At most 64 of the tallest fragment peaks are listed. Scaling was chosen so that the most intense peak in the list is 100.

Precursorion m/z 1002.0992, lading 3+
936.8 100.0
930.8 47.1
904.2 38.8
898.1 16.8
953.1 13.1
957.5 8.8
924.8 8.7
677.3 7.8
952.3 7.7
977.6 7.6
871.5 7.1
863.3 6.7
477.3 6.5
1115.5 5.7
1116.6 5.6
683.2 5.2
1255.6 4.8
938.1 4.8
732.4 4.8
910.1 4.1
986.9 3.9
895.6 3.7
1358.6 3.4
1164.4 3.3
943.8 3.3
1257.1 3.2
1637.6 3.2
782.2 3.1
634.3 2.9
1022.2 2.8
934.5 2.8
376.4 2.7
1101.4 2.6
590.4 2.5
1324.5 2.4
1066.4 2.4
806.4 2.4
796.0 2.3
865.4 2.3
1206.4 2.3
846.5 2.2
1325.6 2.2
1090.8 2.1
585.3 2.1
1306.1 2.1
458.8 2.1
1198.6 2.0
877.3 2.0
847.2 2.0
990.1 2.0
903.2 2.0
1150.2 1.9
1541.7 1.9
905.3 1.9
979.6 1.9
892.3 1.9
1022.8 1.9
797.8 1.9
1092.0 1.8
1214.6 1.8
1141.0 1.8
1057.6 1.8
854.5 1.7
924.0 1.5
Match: [TMT6plex]-GK[TMT6plex]GTNS[Phospho]S[Phospho]DS[Phospho]EELS[Phospho]AGESITK[TMT6plex] [toss-up]; [TMT6plex]-GK[TMT6plex]GT[Phospho]NS[Phospho]SDS[Phospho]EELS[Phospho]AGESITK[TMT6plex] [long shot]; [TMT6plex]-GK[TMT6plex]GT[Phospho]NSS[Phospho]DS[Phospho]EELS[Phospho]AGESITK[TMT6plex] [long shot]
Same sequence; the site is what is uncertain.
Protein match: AT-rich interactive domain-containing protein 4B (ARID4B, Q4LE39)
Location: 1147-1166
Protein's organism: Homo sapiens
Observed mass: 3003.276 Da
Fragment matches, taking the likeliest candidate:
376.4 y1
477.3 y2
590.4 y3
634.3 b8-H3PO4++
677.3 y4
782.2 b10-H3PO4++
806.4 y5
863.3 y6
934.5 y7
953.1 y14-NH3++
986.9 b13-H3PO4++
1022.2 b14-H3PO4++
1066.4 b6-NH3
1101.4 y8
1115.5 b16-H3PO4++
1164.4 b16++
1214.6 y9
1541.7 y12-H3PO4

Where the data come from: Species of origin: Homo sapiens. Digestion was done with trypsin. How were the spectra acquired? On Orbitrap Fusion Lumos, using CID. Fragment masses are of low resolution, good to about 0.5 m/z.